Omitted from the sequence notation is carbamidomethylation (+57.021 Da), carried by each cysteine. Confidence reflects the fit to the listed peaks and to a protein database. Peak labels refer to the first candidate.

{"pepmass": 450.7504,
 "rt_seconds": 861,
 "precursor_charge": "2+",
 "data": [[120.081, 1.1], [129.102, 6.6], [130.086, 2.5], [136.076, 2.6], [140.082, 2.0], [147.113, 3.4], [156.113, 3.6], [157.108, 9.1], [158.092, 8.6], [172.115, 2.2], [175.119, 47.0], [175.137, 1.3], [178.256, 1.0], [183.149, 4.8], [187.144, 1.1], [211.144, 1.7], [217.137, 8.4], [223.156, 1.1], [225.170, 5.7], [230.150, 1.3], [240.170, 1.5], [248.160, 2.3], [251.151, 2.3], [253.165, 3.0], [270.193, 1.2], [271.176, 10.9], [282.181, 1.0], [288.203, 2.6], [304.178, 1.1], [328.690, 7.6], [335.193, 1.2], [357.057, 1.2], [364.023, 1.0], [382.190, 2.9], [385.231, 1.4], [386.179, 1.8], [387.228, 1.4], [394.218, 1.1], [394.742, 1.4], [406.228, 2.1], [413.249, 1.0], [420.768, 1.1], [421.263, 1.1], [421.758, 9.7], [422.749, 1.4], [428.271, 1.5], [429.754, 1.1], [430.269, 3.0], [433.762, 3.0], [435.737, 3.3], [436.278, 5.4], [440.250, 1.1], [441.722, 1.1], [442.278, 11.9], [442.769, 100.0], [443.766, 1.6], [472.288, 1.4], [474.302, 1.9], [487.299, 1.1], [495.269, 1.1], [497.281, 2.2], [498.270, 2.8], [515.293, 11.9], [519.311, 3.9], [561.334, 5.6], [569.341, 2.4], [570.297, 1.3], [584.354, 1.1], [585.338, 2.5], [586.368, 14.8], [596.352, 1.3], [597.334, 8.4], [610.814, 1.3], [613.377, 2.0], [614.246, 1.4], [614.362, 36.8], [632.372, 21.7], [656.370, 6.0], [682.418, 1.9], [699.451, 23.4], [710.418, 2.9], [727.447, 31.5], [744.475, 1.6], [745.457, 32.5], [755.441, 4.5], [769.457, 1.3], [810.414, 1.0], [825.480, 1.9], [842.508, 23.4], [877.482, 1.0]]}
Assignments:
  129.102 y1-H2O+
  130.086 y1-NH3+
  147.113 y1+
  217.137 a2+
  230.150 y2-H2O+
  248.160 y2+
  251.151 y5-H2O++
  328.690 y6++
  335.193 y3+
  382.190 b3+
  385.231 y7++
  406.228 y4+
  495.269 b4+
  519.311 y5+
  656.370 y6+
  769.457 y7+
Likeliest peptide: MIHLASTK (high)
Error: -4.0 ppm
Source protein: 7-alpha-hydroxycholest-4-en-3-one 12-alpha-hydroxylase (Cyp8b1, O88962)
Location: 121-128
Protein's organism: Mus musculus
Neutral mass: 899.486 Da
Probably mixed in: RLASSVLR [z=2] - y1+ 175.119, b2+ 270.193, y2+ 288.203, y4+ 474.302, b5+ 515.293, y5+ 561.334, b6+ 614.362, y6+ 632.372, b7+ 727.447, y7+ 745.457

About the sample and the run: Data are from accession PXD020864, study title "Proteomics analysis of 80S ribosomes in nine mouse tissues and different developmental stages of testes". The material is from Mus musculus. The study profiles the protein composition of 80S monosomes purified from nine adult mouse tissues to look for tissue-specific ribosome heterogeneity. It also profiles testes at 1, 2, 3 and 4 weeks after birth to follow ribosome composition during testis development. The sample: material: liver; time: adult; extract: 80S ribosome (monosome) proteins. The proteins underwent trypsin digestion. Instrument used: Orbitrap Fusion Lumos. Fragmentation used: HCD.